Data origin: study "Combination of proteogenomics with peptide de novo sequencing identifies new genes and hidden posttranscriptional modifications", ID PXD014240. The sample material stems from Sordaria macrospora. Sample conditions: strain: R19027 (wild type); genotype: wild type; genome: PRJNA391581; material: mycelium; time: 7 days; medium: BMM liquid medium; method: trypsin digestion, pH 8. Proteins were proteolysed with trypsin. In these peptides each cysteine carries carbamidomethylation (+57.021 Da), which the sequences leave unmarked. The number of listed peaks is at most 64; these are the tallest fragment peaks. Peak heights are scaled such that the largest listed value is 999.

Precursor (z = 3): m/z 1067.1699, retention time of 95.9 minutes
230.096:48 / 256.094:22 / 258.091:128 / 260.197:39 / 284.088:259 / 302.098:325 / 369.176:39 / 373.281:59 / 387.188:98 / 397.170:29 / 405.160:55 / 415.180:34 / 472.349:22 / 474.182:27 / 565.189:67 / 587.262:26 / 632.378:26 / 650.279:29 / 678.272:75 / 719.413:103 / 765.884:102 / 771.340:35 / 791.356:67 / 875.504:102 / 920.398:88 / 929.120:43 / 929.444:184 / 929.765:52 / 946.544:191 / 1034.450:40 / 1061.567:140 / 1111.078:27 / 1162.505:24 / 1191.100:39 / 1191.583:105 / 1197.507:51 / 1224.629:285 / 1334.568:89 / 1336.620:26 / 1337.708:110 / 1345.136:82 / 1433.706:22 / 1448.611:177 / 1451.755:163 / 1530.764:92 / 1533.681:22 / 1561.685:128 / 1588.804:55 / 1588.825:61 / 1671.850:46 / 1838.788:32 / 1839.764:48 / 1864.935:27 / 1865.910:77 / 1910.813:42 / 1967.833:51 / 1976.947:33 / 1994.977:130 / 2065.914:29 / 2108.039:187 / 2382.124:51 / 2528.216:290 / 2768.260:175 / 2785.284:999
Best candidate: EGDLPCFCILENYHNIYDAGVSCVLLK
ID confidence: confident
Alternative assignments: none close
PTMs: only the fixed ones
Monoisotopic mass: 3198.4824 Da
Mass error: +1.7 ppm
Matched intensity: 74%
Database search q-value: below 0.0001
Protein: CFEM domain-containing protein (SMACR_09018, A0A8S9A0V9)
Residues: 45-71
Residues whose order the peaks leave open: E1-D3, P5-C6, G20-V21, L26-K27
Fragment annotation:
260.197  y2
373.281  y3
472.349  y4
632.378  y5
719.413  y6
875.504  y8
946.544  y9
1061.567  y10
1224.629  y11
1337.708  y12
1451.755  y13
1588.825  y14
1865.910  y16
1994.977  y17
2108.039  y18
1111.078  y19(2+)
1191.100  y20(2+)
2528.216  y21
2785.284  y23
302.098  b3
415.180  b4
1334.568  b11
1448.611  b12
1976.947  y17-H2O
2768.260  y23-NH3
284.088  b3-H2O
397.170  b4-H2O
387.188  a4
230.096  internal PC-CO
258.091  internal PC
405.160  internal PCF
565.189  internal PCFC
678.272  internal PCFCI
791.356  internal PCFCIL